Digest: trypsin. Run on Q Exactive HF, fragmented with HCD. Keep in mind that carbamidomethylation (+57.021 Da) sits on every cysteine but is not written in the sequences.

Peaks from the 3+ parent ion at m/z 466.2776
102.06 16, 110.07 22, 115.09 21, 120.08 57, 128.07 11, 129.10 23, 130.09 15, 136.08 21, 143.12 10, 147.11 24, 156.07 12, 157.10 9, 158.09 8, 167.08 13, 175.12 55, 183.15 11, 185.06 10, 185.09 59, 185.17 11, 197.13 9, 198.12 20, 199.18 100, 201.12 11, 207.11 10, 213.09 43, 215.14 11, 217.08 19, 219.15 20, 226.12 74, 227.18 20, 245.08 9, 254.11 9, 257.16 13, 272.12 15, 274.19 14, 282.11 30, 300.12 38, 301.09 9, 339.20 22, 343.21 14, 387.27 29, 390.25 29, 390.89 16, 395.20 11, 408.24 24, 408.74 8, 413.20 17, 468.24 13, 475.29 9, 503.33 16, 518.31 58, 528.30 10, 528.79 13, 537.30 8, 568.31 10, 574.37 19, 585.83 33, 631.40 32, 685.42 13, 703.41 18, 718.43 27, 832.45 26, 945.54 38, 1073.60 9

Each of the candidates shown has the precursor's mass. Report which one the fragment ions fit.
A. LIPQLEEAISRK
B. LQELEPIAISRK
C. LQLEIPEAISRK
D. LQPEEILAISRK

A.

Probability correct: 99%
Peak annotations:
* 147.11 = y1 +K
* 390.25 = y3 +SR
* 503.33 = y4 +I
* 574.37 = y5 +A
* 703.41 = y6 +E
* 832.45 = y7 +E
* 945.54 = y8 +L
* 1073.60 = y9 +Q
* 537.30 = y9²⁺
* 585.83 = y10²⁺ +P
* 390.89 = y10³⁺
* 227.18 = b2 +LI
* 129.10 = y1-H2O
* 130.09 = y1-NH3
* 528.30 = y9-H2O²⁺
* 528.79 = y9-NH3²⁺
* 199.18 = a2
* 339.20 = int. IPQ
* 468.24 = int. PQLE
* 102.06 = imm. E